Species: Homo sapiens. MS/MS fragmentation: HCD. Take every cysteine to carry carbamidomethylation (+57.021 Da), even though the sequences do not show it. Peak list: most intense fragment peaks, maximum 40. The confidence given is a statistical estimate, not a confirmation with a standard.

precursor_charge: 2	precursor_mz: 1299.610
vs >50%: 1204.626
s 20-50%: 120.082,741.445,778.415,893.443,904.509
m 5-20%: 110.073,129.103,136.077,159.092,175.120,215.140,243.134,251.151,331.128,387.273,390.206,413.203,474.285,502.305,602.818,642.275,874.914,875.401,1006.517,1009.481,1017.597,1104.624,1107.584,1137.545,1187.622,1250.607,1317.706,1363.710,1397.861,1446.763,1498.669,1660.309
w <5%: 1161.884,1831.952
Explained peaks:
  175.120 y1
  387.273 y3
  502.305 y4
  778.415 y6
  893.443 y7
  1006.517 y8
  1107.584 y9
  1204.626 y10
  602.818 y10(2+)
  1317.706 y11
  1831.952 y16
  215.140 internal-TL
  243.134 internal-EL
  120.082 imm(F)
  136.077 imm(Y)
  159.092 imm(W)
ID: ECQYWGSELQLPTLDFEDVLR (very high, 99%)
PTMs: only the fixed ones
Molecular formula: C116H172N28O38S
Matched intensity: 52%
Cleavages seen: 10 of 20
From protein: Gamma-butyrobetaine dioxygenase (BBOX1, O75936)
Measured neutral mass: 2597.205 Da
Order not fixed by the main ion series: E1-W5, G6-Q10, F16-E17, V19-L20